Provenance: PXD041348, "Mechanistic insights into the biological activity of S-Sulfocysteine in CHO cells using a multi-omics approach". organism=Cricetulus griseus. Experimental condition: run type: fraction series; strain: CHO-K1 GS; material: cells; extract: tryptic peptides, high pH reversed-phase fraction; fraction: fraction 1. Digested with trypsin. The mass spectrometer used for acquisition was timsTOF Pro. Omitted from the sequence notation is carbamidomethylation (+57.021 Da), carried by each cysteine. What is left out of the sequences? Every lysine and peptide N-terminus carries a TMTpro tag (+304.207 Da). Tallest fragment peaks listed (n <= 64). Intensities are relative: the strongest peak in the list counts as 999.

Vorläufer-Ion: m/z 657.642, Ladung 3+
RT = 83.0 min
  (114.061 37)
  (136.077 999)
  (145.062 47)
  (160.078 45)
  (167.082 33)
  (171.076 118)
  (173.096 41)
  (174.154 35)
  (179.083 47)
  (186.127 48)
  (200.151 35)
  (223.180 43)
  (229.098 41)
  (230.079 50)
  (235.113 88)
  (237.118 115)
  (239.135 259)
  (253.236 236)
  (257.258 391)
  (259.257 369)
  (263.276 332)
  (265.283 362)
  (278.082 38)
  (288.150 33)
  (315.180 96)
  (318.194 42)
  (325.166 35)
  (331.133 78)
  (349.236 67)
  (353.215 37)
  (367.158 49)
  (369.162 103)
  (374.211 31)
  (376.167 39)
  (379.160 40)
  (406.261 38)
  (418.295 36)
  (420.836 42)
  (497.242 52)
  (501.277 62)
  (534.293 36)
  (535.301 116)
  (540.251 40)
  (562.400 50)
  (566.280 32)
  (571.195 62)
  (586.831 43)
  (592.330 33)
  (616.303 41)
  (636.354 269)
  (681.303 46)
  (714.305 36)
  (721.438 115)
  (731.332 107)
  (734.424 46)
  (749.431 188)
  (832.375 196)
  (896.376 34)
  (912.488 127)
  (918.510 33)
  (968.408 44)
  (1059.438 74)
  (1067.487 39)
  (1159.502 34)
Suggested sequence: TETLYYTDDTAM(ox)AR
Confidence in the match: 0.90
Modifications: oxidation on M12 | Chemical formula: C78[13C]7H132N18[15N]2O31S | Matched intensity: 37% | Backbone bonds with an ion: 6 of 13 | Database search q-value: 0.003 | Source protein: ADP-ribosylhydrolase ARH3 (Adprs, A0A8C2N2N6) | Location: 75-88 | Measured neutral mass: 1969.904 Da | Residues whose order the peaks leave open: T7-R14
Fragment assignments: y8 at 896.376, y9 at 1059.438, b1 at 406.261, b2 at 535.301, b3 at 636.354, b4 at 749.431, b5 at 912.488, y3-NH3 at 376.167, y5-CH4SO at 501.277, y6-CH4SO at 616.303, y7-CH4SO at 731.332, y8-CH4SO at 832.375, a4 at 721.438, imm. Y at 136.077